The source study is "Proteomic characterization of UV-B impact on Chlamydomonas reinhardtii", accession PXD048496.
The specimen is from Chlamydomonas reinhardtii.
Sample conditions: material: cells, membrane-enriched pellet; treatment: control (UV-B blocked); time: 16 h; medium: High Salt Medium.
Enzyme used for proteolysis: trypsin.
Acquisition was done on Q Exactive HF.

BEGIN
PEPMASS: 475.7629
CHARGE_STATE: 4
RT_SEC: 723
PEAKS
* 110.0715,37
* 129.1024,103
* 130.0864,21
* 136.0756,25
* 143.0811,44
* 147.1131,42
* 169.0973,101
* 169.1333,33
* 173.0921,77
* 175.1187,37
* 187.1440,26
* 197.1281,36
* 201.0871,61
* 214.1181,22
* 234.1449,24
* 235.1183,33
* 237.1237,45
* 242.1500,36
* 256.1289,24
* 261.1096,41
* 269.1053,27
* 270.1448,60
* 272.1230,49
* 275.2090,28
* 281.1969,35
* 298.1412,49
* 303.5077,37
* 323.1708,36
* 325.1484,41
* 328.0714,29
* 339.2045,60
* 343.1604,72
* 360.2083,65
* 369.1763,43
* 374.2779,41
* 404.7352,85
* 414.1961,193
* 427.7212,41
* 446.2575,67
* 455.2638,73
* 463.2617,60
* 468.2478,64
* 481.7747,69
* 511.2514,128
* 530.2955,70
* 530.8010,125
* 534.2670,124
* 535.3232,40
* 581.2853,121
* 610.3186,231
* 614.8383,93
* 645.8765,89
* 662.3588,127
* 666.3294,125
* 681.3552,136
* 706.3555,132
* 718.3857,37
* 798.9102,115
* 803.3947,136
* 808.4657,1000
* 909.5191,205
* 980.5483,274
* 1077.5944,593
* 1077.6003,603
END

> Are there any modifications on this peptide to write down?
Nope.

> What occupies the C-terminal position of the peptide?
Lysine, i.e. K.

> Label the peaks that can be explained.
110.0715 [Imm-H], 129.1024 [y1-H2O], 130.0864 [y1-NH3], 143.0811 [internal AA], 147.1131 [y1], 169.0973 [internal AP], 169.1333 [internal PV-CO], 173.0921 [a2], 197.1281 [internal PV], 201.0871 [b2], 214.1181 [internal AAA], 235.1183 [internal PH], 242.1500 [internal VAA], 270.1448 [internal PAT], 272.1230 [b3], 275.2090 [y2], 325.1484 [b4-H2O], 339.2045 [internal AAPV], 343.1604 [b4], 374.2779 [y3], 404.7352 [y7 2+], 414.1961 [b5], 446.2575 [y8-H2O 2+], 455.2638 [y8 2+], 481.7747 [y9-H2O 2+], 511.2514 [b6], 530.2955 [y10-H2O 2+], 530.8010 [y10-NH3 2+], 534.2670 [internal PHAEV], 610.3186 [b7], 662.3588 [internal PHAEVK], 681.3552 [b8], 808.4657 [y7], 909.5191 [y8], 980.5483 [y9], 1077.6003 [y10]

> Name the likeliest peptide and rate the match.
AEAAAPVAAAPATPHAEVKK
Confidence in the match: 0.99
Close rivals: nothing close